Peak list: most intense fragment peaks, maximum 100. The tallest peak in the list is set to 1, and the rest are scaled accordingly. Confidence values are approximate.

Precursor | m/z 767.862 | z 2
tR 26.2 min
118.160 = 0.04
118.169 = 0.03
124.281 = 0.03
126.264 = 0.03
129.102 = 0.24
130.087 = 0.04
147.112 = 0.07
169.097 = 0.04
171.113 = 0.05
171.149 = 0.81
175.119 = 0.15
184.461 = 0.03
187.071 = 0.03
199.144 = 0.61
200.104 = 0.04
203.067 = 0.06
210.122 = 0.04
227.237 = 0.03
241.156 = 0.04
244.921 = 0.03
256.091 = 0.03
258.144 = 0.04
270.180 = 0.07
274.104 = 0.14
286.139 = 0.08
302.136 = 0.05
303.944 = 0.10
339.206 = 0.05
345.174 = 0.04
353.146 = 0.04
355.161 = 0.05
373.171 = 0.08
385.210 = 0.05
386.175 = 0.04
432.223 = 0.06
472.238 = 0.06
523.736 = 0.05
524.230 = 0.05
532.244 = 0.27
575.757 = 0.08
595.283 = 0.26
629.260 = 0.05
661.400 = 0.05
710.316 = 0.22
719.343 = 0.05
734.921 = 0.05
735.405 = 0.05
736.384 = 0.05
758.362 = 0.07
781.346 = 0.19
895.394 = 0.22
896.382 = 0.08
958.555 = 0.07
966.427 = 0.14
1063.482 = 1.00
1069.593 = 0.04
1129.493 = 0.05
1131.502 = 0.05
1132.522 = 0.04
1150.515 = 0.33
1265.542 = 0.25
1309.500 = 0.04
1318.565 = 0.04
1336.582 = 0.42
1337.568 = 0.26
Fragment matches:
- y1+ +R, 175.119
- y3+ +QE, 432.223
- y4+ +Y, 595.283
- y5+ +D, 710.316
- y6+ +A, 781.346
- y7+ +N, 895.394
- y8+ +A, 966.427
- y9+ +P, 1063.482
- y9++, 532.244
- y10+ +S, 1150.515
- y10++, 575.757
- y11+ +N[Deamidated], 1265.542
- y12+ +A, 1336.582
- b2+ +VV, 199.144
- b3+ +A, 270.180
- b4+ +N[Deamidated], 385.210
- b5+ +S, 472.238
- y9-NH3++, 523.736
- y12-H2O+, 1318.565
- a2+, 171.149
- int PA, 169.097
- int VA, 171.113
- int AN[Deamidated], 187.071
- int N[Deamidated]S, 203.067
- int AN[Deamidated]S-H2O, 256.091
- int AN[Deamidated]S, 274.104
- int VAN[Deamidated], 286.139
- int VAN[Deamidated]S, 373.171
Assignment: VVAN[Deamidated]SPANADYQER - 0.99
Mods: deamidation on N4 | Calculated mass: 1533.7060 Da | Intensity explained: 73% | Bonds covered: 11 of 13 | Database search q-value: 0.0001 | Measured neutral mass: 1533.709 Da | Residues whose order the peaks leave open: Q12-E13

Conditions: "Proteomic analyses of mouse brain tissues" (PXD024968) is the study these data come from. Species sampled: Mus musculus. Peptides were generated by digestion with trypsin. The fragmentation method was HCD, and the measurements were made on Q Exactive HF.